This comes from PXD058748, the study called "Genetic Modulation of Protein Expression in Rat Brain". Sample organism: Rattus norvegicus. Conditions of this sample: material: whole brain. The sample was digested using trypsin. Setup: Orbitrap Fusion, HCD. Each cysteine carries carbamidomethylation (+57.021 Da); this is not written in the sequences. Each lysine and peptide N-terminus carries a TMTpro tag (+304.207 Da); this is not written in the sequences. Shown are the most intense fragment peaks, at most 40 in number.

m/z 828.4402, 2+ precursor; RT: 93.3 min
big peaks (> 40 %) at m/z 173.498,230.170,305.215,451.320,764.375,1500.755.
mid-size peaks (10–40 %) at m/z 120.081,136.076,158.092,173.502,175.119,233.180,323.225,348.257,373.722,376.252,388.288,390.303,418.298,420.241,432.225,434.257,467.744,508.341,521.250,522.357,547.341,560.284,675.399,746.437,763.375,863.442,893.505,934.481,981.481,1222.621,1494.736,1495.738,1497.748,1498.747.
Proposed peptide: ELQAFLEQMSR
Conf.: almost certain
Close rivals: none close
Modifications: only the fixed ones
Intensity explained: 28%
Cleavages seen: 7 of 10
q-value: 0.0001
Taxon: Rattus norvegicus
Order not shown by the fragments: L6-E7, Q8-S10
Ions assigned: 120.081 F immonium; 158.092 y1-NH3; 175.119 y1; 305.215 tag ion; 434.257 b1; 521.250 y4; 547.341 b2; 675.399 b3; 746.437 b4; 763.375 y6; 893.505 b5; 981.481 y8; 1222.621 y10